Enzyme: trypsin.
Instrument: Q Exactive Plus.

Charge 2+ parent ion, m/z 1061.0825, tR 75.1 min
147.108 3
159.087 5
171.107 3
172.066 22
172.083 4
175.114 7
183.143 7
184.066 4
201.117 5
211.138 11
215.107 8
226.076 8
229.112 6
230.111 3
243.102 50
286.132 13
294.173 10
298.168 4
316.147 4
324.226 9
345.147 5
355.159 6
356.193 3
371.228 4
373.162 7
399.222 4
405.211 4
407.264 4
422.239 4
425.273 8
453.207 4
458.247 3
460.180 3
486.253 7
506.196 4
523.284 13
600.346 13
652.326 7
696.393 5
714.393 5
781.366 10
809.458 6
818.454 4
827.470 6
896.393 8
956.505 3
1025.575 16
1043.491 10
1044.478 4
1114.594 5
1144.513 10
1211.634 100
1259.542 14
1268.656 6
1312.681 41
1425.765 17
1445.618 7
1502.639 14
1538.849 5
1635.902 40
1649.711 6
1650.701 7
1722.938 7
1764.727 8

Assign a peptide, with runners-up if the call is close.
#1 GLDLSPLLTPASELNPSAGIR (0.99)

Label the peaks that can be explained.
| m/z | ion |
|---|---|
| 316.147 | internal DLS |
| 324.226 | internal PLL |
| 371.228 | a4 |
| 399.222 | b4 |
| 425.273 | internal PLLT |
| 486.253 | b5 |
| 600.346 | y6 |
| 696.393 | b7 |
| 714.393 | y7 |
| 809.458 | y8-H2O |
| 818.454 | y16++ |
| 827.470 | y8 |
| 956.505 | y9 |
| 1114.594 | y11 |
| 1211.634 | y12 |
| 1312.681 | y13 |
| 1425.765 | y14 |
| 1538.849 | y15 |
| 1635.902 | y16 |
| 1722.938 | y17 |

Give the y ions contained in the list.
y6, y7, y8, y9, y11, y12, y13, y14, y15, y16 and y17.

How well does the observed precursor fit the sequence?
Against the calculated m/z of 1061.0811, the error is +1.3 ppm.

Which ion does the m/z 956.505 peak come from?
The ion observed at m/z 956.505 is y9. It represents the last 9 residues (ELNPSAGIR), charge 1+.

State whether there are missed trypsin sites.
No site was missed.